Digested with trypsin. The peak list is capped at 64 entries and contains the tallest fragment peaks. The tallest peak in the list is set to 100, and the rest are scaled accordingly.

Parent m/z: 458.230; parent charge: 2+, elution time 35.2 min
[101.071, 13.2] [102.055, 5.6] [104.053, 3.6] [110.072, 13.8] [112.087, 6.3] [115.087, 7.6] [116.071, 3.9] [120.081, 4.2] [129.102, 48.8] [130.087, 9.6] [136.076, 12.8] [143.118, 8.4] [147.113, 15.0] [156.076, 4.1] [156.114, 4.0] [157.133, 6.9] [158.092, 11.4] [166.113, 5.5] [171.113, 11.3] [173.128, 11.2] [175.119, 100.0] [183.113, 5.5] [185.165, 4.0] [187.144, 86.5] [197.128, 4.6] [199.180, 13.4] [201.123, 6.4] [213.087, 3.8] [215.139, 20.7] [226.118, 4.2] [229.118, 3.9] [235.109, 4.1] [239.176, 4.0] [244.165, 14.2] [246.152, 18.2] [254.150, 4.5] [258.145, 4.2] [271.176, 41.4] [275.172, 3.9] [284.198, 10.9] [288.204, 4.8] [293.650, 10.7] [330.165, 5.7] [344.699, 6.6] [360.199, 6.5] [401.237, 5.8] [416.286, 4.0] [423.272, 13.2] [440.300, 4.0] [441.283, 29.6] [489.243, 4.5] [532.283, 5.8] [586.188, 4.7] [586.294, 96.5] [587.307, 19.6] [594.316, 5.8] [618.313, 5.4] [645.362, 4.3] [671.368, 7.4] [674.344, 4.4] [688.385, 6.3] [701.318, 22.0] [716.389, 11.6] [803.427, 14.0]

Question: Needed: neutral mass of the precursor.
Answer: The neutral mass is 914.445 Da, from (m/z − 1.00728) × 2.

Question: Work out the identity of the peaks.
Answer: immonium E 102.055, immonium R-NH3 112.087, y1-NH3 158.092, y1 175.119, a2 187.144, b2-H2O 197.128, internal LD-CO 201.123, internal DP 213.087, b2 215.139, internal LD 229.118, y2 246.152, y5 2+ 293.650, b3 330.165, y3 360.199, y4 489.243, y5 586.294, y6 701.318

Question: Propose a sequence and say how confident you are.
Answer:
1. TLDPENAR (confident, 99%)

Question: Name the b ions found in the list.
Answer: b2 and b3.

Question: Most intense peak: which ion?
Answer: That peak, m/z 175.119, is y1: the last residue (R), charge 1+.

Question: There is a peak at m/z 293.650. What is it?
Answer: m/z 293.650 is due to y5 2+, that is, the last 5 residues (PENAR), charge 2+.

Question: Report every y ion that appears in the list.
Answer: y1, y2, y3, y4, y5 and y6.